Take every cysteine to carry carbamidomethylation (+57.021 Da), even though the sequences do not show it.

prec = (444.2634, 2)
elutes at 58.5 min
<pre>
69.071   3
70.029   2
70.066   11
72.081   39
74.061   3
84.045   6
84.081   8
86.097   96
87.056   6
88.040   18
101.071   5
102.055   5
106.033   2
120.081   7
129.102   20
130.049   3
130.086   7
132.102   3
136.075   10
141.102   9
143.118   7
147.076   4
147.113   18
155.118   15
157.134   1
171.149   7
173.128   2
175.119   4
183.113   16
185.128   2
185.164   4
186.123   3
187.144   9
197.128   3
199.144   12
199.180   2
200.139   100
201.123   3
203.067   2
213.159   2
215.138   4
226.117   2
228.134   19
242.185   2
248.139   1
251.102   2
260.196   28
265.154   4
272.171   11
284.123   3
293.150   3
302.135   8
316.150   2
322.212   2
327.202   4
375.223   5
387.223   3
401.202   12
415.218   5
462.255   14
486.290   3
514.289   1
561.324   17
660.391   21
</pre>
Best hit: NIVVSDIK
P(correct): 0.99
Modified residues: none
Formula: C39H70N10O13
Theoretical neutral mass: 886.5124 Da
Intensity explained: 73%
Bond coverage: 6 of 7
Source protein: Titin isoform X1 (ttn.1, A0AC58GHJ4)
Protein positions: 9782-9789
Organism: Danio rerio
Neutral mass: 886.512 Da
Marked peaks: 200.14: a2+; 86.10: imm L/I; 72.08: imm V; 260.20: y2+; 660.39: y6+; 129.10: y1-H2O+; 228.13: b2+; 147.11: y1+; 88.04: imm D; 561.32: y5+; 462.26: y4+; 199.14: int(VV); 401.20: int(VVSD); 302.14: int(VSD); 84.08: imm K-NH3; 171.15: int(VV-CO); 130.09: y1-NH3+; 87.06: a1+; 375.22: y3+; 415.22: int(VSDI); 327.20: b3+; 185.16: int(IV-CO); 284.12: int(VSD-H2O); 242.19: y2-H2O+; 316.15: int(SDI); 213.16: int(IV); 203.07: int(SD)

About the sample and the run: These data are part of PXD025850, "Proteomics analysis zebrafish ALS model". Taxonomy: Danio rerio. Conditions of this sample: material: whole larvae; time: 6 days post fertilization. Enzyme: trypsin. The mass spectrometer used for acquisition was Q Exactive.